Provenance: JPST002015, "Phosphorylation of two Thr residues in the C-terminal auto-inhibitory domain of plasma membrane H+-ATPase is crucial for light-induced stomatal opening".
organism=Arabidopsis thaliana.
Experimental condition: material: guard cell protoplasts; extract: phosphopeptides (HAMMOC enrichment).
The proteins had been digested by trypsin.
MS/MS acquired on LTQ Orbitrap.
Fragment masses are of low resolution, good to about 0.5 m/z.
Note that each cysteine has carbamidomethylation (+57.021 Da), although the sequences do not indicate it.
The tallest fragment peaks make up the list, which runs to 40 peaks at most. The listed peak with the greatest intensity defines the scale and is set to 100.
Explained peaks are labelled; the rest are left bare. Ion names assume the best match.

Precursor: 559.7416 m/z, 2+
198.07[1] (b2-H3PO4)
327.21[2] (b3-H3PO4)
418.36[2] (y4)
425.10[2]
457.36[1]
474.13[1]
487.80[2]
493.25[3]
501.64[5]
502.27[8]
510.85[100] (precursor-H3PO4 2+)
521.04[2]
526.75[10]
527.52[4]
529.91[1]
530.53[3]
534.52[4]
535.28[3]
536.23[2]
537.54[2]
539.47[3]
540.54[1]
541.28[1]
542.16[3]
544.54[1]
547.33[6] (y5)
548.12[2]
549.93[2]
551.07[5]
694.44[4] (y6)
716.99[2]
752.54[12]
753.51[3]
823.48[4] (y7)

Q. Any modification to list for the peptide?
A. Yes. Modification list: phosphorylation on S1.

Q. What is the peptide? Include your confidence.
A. S[+79.9663]QEFETVAK
Probability correct: 99%

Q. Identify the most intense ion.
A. You are looking at precursor-H3PO4 2+ at m/z 510.85, which corresponds to the whole peptide after loss of phosphoric acid.

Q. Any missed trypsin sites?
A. No, none.